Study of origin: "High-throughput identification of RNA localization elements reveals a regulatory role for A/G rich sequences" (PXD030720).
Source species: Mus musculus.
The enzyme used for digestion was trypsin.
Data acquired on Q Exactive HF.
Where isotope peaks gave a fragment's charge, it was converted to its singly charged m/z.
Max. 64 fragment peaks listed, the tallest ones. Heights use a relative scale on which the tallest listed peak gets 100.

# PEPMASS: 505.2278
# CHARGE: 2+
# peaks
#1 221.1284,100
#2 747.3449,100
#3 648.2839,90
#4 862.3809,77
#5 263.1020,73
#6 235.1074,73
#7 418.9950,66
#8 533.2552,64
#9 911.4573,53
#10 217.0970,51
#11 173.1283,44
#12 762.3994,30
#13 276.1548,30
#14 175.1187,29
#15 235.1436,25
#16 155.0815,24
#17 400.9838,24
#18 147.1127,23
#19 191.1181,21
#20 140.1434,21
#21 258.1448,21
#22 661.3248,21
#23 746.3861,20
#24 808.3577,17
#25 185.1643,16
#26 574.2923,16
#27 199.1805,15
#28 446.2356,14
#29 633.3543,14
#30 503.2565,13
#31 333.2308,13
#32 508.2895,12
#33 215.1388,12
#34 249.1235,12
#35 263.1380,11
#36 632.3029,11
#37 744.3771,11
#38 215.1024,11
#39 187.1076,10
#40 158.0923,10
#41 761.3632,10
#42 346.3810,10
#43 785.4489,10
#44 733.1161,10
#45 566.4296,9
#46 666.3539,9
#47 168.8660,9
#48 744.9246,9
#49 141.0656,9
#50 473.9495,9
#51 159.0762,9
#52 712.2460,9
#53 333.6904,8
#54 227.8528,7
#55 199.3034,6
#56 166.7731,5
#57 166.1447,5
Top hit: FDVDAADEK
ID confidence: 99%
Mods: none; Chemical formula: C43H64N10O18; Theoretical neutral mass: 1008.4400 Da; Error: +1.0 ppm; Intensity explained: 38%; Bonds covered: 6 of 8; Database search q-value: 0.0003; Source protein: 5'-3' exoribonuclease 2 (Xrn2, Q9DBR1); Location: 525-533; Observed mass: 1008.441 Da
What each peak is: y1+ 147.1127; a2+ 235.1074; y2-H2O+ 258.1448; b2+ 263.1020; y2+ 276.1548; y5+ 533.2552; y6+ 648.2839; y7+ 747.3449; y8+ 862.3809